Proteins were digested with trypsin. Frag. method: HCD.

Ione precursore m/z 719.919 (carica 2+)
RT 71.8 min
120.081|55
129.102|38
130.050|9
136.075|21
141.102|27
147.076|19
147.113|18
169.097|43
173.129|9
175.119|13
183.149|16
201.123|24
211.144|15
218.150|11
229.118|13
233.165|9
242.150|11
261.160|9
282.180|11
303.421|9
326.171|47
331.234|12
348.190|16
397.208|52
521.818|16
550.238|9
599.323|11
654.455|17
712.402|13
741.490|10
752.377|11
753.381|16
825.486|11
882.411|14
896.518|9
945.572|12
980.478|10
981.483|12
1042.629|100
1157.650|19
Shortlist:
  APLDPGFSPLILAK, probability 99%
PTMs: none
Molecular formula: C69H111N15O18
Bonds covered: 9 of 13
Order taken from the database: A1-P2, G6-F7, P9-I11
Annotation:
ion	m/z
y10	1042.629
Imm-F	120.081
b4	397.208
internal-PLD	326.171
b2	169.097
y1-H2O	129.102
a2	141.102
y2-NH3	201.123
y11	1157.650
y1	147.113
y6	654.455
y10(2+)	521.818
internal-PL-CO	183.149
internal-PL	211.144
internal-LD	229.118
y3	331.234
y9	945.572
y2	218.150
b3	282.180
y7	741.490